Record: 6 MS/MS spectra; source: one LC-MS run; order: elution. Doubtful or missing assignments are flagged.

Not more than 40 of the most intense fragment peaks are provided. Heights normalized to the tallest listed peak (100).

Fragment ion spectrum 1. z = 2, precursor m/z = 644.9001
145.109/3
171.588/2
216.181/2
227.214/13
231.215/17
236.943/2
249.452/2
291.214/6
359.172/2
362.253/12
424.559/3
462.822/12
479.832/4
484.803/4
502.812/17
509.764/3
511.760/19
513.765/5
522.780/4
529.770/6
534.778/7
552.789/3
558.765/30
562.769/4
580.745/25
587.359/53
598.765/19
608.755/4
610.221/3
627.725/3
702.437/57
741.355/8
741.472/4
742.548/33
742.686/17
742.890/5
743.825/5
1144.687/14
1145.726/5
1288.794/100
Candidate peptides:
1. (itraq4)-VAK(itraq4)DPQAK(itraq4) (0.45)
Peak annotations:
145.109: whole tag
216.181: a1+
291.214: y1+
362.253: y2+
587.359: y4+
702.437: b4+
1288.794: p+

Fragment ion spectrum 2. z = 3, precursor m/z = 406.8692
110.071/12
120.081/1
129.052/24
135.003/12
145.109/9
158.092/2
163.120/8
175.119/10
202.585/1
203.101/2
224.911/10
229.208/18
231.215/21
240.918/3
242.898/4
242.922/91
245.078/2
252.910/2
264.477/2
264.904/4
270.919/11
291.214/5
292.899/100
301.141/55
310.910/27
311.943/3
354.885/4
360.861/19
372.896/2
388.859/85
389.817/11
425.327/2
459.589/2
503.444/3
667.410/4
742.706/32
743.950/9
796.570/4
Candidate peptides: none found

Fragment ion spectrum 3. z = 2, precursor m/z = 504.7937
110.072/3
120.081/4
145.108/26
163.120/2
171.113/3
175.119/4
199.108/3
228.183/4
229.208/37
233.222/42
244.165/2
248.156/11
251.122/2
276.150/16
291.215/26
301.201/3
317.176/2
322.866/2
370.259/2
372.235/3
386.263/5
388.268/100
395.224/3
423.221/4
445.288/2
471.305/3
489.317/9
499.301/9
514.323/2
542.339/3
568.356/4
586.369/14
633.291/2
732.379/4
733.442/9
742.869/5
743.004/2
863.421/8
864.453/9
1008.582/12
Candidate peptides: none found

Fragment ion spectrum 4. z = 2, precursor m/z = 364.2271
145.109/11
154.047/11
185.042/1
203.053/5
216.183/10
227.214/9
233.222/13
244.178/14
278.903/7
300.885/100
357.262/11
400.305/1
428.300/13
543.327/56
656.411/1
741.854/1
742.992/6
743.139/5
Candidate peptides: no confident match

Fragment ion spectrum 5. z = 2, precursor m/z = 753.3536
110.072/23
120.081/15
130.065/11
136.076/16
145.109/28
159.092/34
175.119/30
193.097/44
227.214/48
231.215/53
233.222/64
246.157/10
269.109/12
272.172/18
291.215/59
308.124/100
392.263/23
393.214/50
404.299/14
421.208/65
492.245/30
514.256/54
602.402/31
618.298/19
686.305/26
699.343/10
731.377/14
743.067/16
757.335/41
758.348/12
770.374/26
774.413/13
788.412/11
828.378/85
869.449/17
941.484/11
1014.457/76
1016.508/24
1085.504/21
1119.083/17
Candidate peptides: unassigned

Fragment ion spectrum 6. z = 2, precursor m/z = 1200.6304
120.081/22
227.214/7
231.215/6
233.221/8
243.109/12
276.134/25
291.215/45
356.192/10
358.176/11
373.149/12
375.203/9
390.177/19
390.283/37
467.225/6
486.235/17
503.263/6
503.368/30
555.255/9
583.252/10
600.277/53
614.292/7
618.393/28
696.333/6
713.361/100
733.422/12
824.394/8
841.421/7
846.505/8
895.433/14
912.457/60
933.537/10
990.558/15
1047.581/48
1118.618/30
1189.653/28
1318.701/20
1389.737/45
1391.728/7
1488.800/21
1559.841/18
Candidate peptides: no confident match

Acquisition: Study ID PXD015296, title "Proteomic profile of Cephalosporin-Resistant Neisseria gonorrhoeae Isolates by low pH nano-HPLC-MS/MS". Sample source (organism): Neisseria gonorrhoeae. Sample details: material: cells; medium: GC agar; time: 20 h growth; extract: whole-cell lysate, tryptic peptides; itraq channels: reference strain ATCC 49226 (114) and three cephalosporin-resistant clinical isolates (115, 116, 117). enzyme=trypsin. Recorded on Q Exactive.